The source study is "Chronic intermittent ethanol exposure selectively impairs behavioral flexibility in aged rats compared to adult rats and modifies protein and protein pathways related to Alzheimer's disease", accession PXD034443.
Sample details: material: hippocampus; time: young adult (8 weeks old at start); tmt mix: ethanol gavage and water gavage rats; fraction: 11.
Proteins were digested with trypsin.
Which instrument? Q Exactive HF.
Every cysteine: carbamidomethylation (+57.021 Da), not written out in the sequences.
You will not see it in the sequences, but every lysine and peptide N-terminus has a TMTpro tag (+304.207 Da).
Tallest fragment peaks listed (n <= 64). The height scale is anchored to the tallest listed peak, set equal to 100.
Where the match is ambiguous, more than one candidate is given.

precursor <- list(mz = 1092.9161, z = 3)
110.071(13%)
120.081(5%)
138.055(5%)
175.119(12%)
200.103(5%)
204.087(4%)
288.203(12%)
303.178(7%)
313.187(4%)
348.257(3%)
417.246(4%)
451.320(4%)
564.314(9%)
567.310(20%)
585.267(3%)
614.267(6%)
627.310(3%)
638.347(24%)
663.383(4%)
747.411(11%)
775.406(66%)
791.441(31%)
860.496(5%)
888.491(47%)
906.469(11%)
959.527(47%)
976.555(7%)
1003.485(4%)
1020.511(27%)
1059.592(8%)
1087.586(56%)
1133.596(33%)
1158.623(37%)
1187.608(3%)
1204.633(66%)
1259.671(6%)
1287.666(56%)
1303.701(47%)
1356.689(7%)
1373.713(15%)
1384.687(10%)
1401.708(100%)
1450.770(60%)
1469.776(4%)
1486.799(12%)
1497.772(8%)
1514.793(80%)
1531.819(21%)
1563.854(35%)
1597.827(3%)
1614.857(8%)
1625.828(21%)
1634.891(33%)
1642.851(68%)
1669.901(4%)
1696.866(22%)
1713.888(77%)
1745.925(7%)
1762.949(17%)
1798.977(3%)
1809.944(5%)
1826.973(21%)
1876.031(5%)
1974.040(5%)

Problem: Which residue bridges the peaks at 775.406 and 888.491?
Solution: The gap comes to 113.085. The residue that fits is leucine or isoleucine (L/I), residue mass 113.084.

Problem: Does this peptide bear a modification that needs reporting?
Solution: Negative.

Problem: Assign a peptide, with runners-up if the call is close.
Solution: FDAHLAQAENLQALFVALNDQVFEIR, confident

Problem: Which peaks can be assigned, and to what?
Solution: b10 1401.708; b11 1514.793; b13 1713.888; b12 1642.851; y10 1204.633; b4 775.406; y12 1450.770; b7 1087.586; b9 1287.666; b5 888.491; b6 959.527; y11 1303.701; b8 1158.623; y13 1563.854; y14 1634.891; y9 1133.596; y6 791.441; y8 1020.511; b3 638.347; b13-NH3 1696.866; b14 1826.973; b12-NH3 1625.828; b2 567.310; y15 1762.949; a10 1373.713; imm(H) 110.071; y1 175.119; y2 288.203; a11 1486.799; a4 747.411; y7 906.469; b10-NH3 1384.687; y4 564.314; a7 1059.592; a12 1614.857; b11-NH3 1497.772; y15-NH3 1745.925; a9 1259.671; imm(F) 120.081; b14-NH3 1809.944; a5 860.496; b15 1974.040; y16 1876.031; internal AQ 200.103; internal LAQ 313.187; y5 663.383; y3 417.246; y8-NH3 1003.485; a14 1798.977; y10-NH3 1187.608

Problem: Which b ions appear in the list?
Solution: b2, b3, b4, b5, b6, b7, b8, b9, b10, b11, b12, b13, b14 and b15.

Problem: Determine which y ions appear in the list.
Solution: y1, y2, y3, y4, y5, y6, y7, y8, y9, y10, y11, y12, y13, y14, y15 and y16.